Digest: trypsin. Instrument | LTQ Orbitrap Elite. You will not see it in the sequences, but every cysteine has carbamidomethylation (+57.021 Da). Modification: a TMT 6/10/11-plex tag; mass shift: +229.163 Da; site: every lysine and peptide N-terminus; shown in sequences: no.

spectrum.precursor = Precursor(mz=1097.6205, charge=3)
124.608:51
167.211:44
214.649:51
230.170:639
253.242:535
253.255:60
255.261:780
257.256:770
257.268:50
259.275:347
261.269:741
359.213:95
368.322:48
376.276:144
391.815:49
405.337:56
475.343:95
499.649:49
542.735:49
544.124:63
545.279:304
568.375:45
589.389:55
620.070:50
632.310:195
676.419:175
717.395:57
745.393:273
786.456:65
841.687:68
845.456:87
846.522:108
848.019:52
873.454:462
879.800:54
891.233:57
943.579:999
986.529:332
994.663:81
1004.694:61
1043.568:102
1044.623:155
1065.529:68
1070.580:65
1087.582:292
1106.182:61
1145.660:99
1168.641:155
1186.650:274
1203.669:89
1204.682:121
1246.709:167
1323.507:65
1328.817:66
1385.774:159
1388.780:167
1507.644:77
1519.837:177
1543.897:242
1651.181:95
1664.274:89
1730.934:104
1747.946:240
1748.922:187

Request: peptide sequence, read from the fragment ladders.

In neutral form, the 3+ precursor at m/z 1097.6205 has a mass of 3289.840 Da.

y ions, from the C-terminus, starting at water plus a proton (19.018):
y1 376.276: +357.258 = K(+229.16)
y2 475.343: +99.067 = V
y3 589.389: +114.046 = N
y4 676.419: +87.030 = S
y6 846.522: +170.103 = perhaps A + V, or G + L/I (order unknown)
y7 943.579: +97.057 = P
y8 1044.623: +101.044 = T
y9 1145.660: +101.037 = T
y10 1246.709: +101.049 = T
y? 1519.837: +273.128 = perhaps C(+57.02) + L/I, or S + W (order unknown)
y? 1747.946: +228.109 = perhaps D + L/I, or E + V, or M + P (order unknown)
MH+ minus the last y ion: 1542.90 = a stretch of undetermined residues

The b series goes from the N-terminus, and its starting value is a proton (1.007):
b1 359.213: +358.206 = E with the terminal +229.16
b? 545.279: +186.066 = perhaps W, or A + D, or E + G (order unknown)
b? 632.310: +87.031 = S
b? 745.393: +113.083 = L/I
b? 873.454: +128.061 = Q
b? 986.529: +113.075 = L/I
b? 1087.582: +101.053 = T
b? 1186.650: +99.068 = V
b? 1543.897: +357.247 = K(+229.16)

Together the steps give E(186.066 Da)SLQLTVK(228.109 Da)(273.128 Da)TTTP(170.103 Da)SNVK, with each open stretch written as its mass. Leu and Ile weigh the same, so both are written L.

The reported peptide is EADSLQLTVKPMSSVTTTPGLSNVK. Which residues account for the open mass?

Gap 186.066 -> AD (186.064)
Gap 228.109 -> PM (228.093)
Gap 273.128 -> SSV (273.132)
Gap 170.103 -> GL (170.106)
The peptide's calculated mass is 3289.841 Da.

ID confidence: 99%
Explained peaks:
m/z 943.579: y7
m/z 230.170: cleaved tag
m/z 873.454: b6
m/z 986.529: b7
m/z 545.279: b3
m/z 1087.582: b8
m/z 1186.650: b9
m/z 745.393: b5
m/z 1543.897: b10
m/z 1747.946: y15
m/z 632.310: b4
m/z 1519.837: y13
m/z 676.419: y4
m/z 1246.709: y10
m/z 1044.623: y8
m/z 1168.641: b9-H2O
m/z 376.276: y1
m/z 846.522: y6
m/z 1730.934: y15-NH3
m/z 1145.660: y9
m/z 475.343: y2
m/z 359.213: b1
m/z 845.456: a6
m/z 717.395: a5
m/z 589.389: y3